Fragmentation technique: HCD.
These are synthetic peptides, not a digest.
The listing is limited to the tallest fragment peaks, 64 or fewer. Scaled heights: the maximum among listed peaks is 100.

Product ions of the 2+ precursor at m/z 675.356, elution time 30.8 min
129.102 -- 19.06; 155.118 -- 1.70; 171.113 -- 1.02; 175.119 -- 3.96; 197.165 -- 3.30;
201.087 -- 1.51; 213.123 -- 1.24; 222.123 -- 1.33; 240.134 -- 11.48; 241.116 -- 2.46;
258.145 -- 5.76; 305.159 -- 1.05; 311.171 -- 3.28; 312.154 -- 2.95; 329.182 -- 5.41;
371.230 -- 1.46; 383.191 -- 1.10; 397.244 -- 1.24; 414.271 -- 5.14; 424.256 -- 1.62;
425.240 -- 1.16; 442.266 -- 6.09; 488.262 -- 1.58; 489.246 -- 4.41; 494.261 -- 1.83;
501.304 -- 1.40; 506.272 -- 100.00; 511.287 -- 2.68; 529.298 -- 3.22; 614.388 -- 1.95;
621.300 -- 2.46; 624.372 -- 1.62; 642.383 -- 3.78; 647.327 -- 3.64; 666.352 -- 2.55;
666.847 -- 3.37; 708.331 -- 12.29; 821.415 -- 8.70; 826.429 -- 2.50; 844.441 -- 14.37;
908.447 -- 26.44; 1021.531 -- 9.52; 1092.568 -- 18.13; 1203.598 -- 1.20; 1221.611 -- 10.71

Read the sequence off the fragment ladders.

From precursor m/z 675.356 and charge 2+, the neutral mass comes to 1348.697 Da.

From the C-terminus, the y series, with water plus one proton (19.018) as its origin:
y1 175.119: +156.101 = R
y? 506.272: +331.153 = a stretch that the mass alone does not identify
y? 621.300: +115.028 = D
y? 708.331: +87.031 = S
y? 821.415: +113.084 = L/I
y? 908.447: +87.032 = S
y? 1021.531: +113.084 = L/I
y? 1092.568: +71.037 = A
y? 1221.611: +129.043 = E
Final y -> MH+: 128.09 = K

The b ions, taken from the N-terminus, build up from a proton (1.007):
b2 258.145: +257.138 = a gap that fits E + K, or R + T (order open)
b3 329.182: +71.037 = A
b4 442.266: +113.084 = L/I
b5 529.298: +87.032 = S
b6 642.383: +113.085 = L/I
b8 844.441: +202.058 = a gap that fits A + M, or D + S (order open)

From these steps alone: KEALSLSD{331.153}R. Leu and Ile weigh the same, so both are written L.

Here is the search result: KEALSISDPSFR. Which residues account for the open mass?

The gap of 331.153 is PSF, calculated 331.153.
The peptide's calculated mass is 1348.699 Da.

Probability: 0.99
Assignments: y1 at 175.119, y4 at 506.272, y5 at 621.300, y6 at 708.331, y7 at 821.415, y8 at 908.447, y9 at 1021.531, y10 at 1092.568, y11 at 1221.611, b2 at 258.145, b3 at 329.182, b4 at 442.266, b5 at 529.298, b6 at 642.383, b8 at 844.441, y2-NH3 at 305.159, y4-H2O at 488.262, y4-NH3 at 489.246, y11-H2O at 1203.598, b2-H2O at 240.134, b2-NH3 at 241.116, b3-H2O at 311.171, b3-NH3 at 312.154, b4-H2O at 424.256, b4-NH3 at 425.240, b5-H2O at 511.287, b6-H2O at 624.372, b8-H2O at 826.429, a4 at 414.271, a5 at 501.304, a6 at 614.388, parent-H2O 2+ at 666.352, parent-NH3 2+ at 666.847, EA internal at 201.087